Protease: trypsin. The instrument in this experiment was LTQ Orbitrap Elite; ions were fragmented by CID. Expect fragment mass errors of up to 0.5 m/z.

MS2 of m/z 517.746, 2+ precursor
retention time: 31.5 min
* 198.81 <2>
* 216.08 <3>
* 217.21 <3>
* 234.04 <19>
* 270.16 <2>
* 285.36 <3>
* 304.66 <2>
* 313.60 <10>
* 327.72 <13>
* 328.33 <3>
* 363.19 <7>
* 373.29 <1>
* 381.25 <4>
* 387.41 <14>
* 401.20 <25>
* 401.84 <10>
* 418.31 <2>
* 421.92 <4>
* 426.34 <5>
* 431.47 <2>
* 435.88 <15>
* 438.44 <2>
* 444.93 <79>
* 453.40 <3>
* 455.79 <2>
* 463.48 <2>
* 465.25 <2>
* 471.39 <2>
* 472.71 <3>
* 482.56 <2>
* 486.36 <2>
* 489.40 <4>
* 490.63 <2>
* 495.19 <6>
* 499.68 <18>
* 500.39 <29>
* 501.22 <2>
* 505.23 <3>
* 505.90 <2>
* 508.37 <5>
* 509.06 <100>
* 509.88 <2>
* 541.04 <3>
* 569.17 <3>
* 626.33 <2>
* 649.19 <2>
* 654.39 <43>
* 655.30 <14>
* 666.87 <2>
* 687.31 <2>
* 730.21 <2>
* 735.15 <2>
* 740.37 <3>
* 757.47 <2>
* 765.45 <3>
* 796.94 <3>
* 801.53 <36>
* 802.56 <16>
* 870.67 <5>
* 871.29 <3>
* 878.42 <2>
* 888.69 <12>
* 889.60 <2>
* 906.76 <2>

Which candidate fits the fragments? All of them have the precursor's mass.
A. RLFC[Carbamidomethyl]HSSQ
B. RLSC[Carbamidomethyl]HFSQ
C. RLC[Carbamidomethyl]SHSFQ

Selected: B, RLSC[Carbamidomethyl]HFSQ. The number of matched b and y ions is 8 for A, 11 for B and 8 for C.

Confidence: probable, 95%
Peak identities: y2-H2O 216.08, y2 234.04, b5 2+ 327.72, y3-H2O 363.19, y3 381.25, b6 2+ 401.20, b7 2+ 444.93, a4 489.40, b4-NH3 or y4-H2O 500.39, precursor-H2O 2+ 509.06, b5 654.39, b5 13C 655.30, y6 765.45, b6 801.53, b6 13C 802.56, y7 878.42, b7 888.69, b7 13C 889.60